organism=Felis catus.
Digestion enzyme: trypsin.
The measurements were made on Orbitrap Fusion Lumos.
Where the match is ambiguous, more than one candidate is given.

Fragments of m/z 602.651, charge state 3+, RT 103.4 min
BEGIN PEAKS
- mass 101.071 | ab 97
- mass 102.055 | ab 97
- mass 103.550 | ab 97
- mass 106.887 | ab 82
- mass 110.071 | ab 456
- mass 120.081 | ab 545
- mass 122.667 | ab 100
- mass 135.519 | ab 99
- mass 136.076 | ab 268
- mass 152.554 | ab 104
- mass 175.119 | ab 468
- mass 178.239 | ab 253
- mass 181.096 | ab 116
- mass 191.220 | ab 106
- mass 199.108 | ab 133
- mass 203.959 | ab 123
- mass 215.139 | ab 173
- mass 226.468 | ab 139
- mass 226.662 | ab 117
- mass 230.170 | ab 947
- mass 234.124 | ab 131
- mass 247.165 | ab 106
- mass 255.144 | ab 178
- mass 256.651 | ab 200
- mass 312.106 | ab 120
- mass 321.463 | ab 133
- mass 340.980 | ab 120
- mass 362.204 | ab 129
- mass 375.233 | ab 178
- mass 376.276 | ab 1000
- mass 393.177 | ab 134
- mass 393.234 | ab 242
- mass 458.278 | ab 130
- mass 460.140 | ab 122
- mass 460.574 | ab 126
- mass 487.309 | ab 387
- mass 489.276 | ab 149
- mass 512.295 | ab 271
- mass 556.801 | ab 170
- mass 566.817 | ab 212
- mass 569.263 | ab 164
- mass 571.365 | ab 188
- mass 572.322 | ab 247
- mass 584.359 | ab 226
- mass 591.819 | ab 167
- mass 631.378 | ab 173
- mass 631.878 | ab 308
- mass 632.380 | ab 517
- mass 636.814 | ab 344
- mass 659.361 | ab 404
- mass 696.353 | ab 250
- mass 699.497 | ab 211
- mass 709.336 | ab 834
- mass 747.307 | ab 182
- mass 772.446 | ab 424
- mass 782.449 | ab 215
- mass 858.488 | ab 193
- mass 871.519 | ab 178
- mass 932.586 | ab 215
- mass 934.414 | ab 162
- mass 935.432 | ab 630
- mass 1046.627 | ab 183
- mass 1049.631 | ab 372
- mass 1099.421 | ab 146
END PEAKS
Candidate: [+229.1629]-YSNDPEVLFHLSR
Confidence in the match: high, 99%
Bonds covered: 8 of 12 | Source protein: VWFA domain-containing protein (COL6A6, A0ABI7ZNB0) | Protein positions: 854-866 | Protein's organism: Felis catus | Precursor neutral mass: 1804.931 Da | Order not shown by the fragments: S2-D4, P5-E6, L11-S12
Interpreted peaks:
imm E: 102.055
imm H: 110.071
imm F: 120.081
imm Y: 136.076
y1: 175.119
intact tag: 230.170
y4++: 256.651
y3: 375.233
b1: 393.234
y4: 512.295
y5: 659.361
b4: 709.336
y6: 772.446
y7: 871.519
b6: 935.432